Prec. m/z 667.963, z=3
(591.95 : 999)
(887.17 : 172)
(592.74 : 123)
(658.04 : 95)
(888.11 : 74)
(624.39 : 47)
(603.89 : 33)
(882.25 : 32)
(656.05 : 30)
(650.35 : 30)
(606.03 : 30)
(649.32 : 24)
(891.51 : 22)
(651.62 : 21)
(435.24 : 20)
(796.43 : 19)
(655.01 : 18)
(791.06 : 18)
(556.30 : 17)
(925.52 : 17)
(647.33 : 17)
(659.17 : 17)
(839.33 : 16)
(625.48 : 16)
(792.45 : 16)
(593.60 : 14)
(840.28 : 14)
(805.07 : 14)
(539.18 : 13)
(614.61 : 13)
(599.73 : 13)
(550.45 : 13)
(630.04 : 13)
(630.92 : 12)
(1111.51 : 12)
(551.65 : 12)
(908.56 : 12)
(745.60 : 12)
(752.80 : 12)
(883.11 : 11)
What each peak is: 606.03 y9++ | 891.51 b8+ | 603.89 b10++ +WE | 650.35 a6+
Assignment: REASYANVWEMDDPYR (90%)
Mods: none
Chemical formula: C87H124N24O29S
Explained intensity: 5%
Cleavages seen: 3 of 15
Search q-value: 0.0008
Protein's organism: Trypanosoma brucei
Residues whose order the peaks leave open: R1-N7, W9-E10, M11-R16

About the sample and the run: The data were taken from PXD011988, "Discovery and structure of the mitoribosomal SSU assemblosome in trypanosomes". Organism of origin: Trypanosoma brucei brucei TREU927. Sample details: strain: TREU927; material: affinity-purified mitoribosomal small subunit assembly intermediate. Peptides were produced with trypsin as the protease. The instrument in this experiment was LTQ Orbitrap Elite. Fragment m/z values are accurate only to about 0.5.